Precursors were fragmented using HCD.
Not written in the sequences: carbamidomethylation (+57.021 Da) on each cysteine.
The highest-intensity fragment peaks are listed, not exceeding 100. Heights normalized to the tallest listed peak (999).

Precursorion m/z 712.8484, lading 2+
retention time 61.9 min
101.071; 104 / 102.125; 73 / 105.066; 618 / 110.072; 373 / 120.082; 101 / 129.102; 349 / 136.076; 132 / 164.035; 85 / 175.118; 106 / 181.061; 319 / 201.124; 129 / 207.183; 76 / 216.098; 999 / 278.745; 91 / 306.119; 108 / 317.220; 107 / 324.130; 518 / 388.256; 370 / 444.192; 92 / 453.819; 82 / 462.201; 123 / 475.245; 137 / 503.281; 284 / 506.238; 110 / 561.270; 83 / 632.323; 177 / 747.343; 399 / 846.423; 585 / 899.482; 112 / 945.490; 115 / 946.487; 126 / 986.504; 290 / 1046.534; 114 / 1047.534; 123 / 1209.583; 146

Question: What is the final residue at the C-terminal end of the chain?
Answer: K, lysine.

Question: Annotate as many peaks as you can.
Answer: 101.071 is immonium Q, 129.102 is y1-H2O, 136.076 is immonium Y, 201.124 is y2-NH3, 216.098 is b2, 317.220 is y3, 388.256 is y4, 462.201 is b4-H2O, 503.281 is y5, 561.270 is b5-H2O, 632.323 is y6, 747.343 is y7, 846.423 is y8, 945.490 is y9, 946.487 is y9 isotope, 1046.534 is y10, 1047.534 is y10 isotope, 1209.583 is y11

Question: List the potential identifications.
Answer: SQYTVVDEN[+0.9840]AVAK
Confidence: confident, 99%

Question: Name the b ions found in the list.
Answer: b2.

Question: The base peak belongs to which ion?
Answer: m/z 216.098 is labelled b2, which refers to the first 2 residues (SQ), charge 1+.

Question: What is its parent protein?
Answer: Alcohol dehydrogenase 1A (ADH1A, P07327), residues 148 to 160; it is shared, with other genes numbering 2.